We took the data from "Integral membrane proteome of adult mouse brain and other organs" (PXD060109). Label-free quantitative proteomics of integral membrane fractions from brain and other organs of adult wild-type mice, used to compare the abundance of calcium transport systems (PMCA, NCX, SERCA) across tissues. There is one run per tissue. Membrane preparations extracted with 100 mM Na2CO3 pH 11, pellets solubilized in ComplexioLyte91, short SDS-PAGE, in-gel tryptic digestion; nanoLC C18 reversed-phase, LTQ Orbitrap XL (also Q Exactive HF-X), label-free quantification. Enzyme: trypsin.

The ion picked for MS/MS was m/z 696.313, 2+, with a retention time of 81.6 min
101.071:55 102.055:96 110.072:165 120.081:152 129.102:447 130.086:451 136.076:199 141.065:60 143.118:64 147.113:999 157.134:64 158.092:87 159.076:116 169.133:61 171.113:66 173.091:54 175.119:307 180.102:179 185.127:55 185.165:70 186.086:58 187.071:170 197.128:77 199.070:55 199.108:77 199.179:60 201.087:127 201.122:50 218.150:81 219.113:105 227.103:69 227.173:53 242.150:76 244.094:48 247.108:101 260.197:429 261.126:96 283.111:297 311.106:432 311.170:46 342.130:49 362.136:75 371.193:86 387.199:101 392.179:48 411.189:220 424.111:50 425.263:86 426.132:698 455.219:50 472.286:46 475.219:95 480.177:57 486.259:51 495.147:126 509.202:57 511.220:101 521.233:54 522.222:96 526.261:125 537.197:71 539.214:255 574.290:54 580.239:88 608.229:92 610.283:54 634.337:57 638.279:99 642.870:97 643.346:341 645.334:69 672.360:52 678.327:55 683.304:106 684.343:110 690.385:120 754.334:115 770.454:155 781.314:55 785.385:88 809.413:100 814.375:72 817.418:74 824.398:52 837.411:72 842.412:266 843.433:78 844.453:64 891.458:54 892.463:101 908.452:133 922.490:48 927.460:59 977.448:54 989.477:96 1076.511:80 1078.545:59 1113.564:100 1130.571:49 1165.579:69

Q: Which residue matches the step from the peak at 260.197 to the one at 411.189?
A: The observed gap, 150.992, agrees with the residue mass of cysteine (C) with trioxidation, 150.994.

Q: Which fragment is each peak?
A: 147.113 is y1 +K | 260.197 is y2 +L | 411.189 is y3 +C(+47.98) | 683.304 is y6 +GSQ | 754.334 is y7 +A | 311.106 is b2 +M(+15.99)Y | 426.132 is b3 +D | 539.214 is b4 +L | 638.279 is b5 +V | 129.102 is y1-H2O | 130.086 is y1-NH3 | 522.222 is y4-NH3 | 247.108 is b2-CH4SO | 362.136 is b3-CH4SO | 475.219 is b4-CH4SO | 574.290 is b5-CH4SO | 283.111 is a2 | 511.220 is a4 | 392.179 is int YDL | 424.111 is int GSQC(+47.98) | 480.177 is int SQC(+47.98)L | 101.071 is immonium Q | 136.076 is immonium Y

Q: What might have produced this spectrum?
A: M(+15.99)YDLVAGSQC(+47.98)LK
Confidence: 90%

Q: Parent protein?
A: Glycerol-3-phosphate dehydrogenase, mitochondrial (Gpd2, Q64521), residues 179 to 190.

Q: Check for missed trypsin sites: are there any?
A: No missed cleavages.

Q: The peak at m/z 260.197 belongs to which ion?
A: mz=260.197; ion=y2; description=the last 2 residues (LK), charge 1+